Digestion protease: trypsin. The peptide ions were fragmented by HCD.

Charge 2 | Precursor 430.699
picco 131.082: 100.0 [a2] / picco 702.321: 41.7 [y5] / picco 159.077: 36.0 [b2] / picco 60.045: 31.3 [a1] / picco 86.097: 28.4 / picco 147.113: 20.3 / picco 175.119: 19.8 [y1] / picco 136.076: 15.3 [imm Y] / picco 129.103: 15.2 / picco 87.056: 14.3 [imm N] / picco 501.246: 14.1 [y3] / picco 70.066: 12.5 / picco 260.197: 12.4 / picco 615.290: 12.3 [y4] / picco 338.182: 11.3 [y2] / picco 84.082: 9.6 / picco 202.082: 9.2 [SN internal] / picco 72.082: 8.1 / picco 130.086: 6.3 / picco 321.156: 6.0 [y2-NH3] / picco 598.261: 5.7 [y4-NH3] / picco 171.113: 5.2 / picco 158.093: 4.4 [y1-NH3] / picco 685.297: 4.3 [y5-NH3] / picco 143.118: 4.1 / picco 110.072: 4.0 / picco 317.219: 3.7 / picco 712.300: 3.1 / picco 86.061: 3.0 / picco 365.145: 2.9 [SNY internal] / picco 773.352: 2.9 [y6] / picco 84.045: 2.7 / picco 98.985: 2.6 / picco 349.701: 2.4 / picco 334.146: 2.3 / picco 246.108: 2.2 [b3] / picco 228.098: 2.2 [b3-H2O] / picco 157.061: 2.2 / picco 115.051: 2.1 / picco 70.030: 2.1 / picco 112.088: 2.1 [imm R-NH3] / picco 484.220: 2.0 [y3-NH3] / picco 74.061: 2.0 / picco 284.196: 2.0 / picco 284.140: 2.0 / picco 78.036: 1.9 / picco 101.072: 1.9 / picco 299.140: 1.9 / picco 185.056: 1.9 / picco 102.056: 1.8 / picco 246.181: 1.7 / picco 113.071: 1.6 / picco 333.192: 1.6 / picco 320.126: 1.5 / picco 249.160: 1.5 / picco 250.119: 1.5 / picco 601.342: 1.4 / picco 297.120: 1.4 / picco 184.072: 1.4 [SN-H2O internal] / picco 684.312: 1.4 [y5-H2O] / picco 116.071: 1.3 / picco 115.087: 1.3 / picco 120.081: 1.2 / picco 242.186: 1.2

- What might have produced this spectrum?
  SASNYYR (99%)

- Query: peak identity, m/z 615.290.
  The ion y4 gives the peak at m/z 615.290; it corresponds to the last 4 residues (NYYR), charge 1+.